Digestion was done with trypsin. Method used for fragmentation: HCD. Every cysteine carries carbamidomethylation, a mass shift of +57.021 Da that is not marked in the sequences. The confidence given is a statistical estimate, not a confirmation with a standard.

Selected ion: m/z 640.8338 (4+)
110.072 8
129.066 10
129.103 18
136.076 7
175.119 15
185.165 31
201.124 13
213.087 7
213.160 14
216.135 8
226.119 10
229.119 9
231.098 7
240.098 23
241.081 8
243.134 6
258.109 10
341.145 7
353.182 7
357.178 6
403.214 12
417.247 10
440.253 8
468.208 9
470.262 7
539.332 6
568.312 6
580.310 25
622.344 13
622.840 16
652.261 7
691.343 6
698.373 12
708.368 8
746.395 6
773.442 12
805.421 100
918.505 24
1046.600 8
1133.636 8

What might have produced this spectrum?
LVEQLDIEETEQSKLPQYLER
Confidence in the match: near certain, 99%

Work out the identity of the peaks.
136.076 (imm Y), 175.119 (y1+), 185.165 (a2+), 201.124 (internal-VE-CO), 213.087 (internal-ET-H2O), 213.160 (b2+), 216.135 (internal-SK), 226.119 (internal-PQ), 229.119 (internal-VE), 231.098 (internal-ET), 240.098 (internal-EQ-H2O), 243.134 (internal-IE), 258.109 (internal-EQ), 357.178 (internal-VEQ), 403.214 (y6++), 417.247 (y3+), 470.262 (b4+), 580.310 (y4+), 622.344 (y10-H2O++), 622.840 (y10-NH3++), 691.343 (y5-NH3+), 698.373 (b6+), 708.368 (y5+), 746.395 (y12++), 805.421 (y6+), 918.505 (y7+), 1046.600 (y8+), 1133.636 (y9+)

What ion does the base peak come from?
That's y6+ at m/z 805.421, in other words the last 6 residues (PQYLER), charge 1+.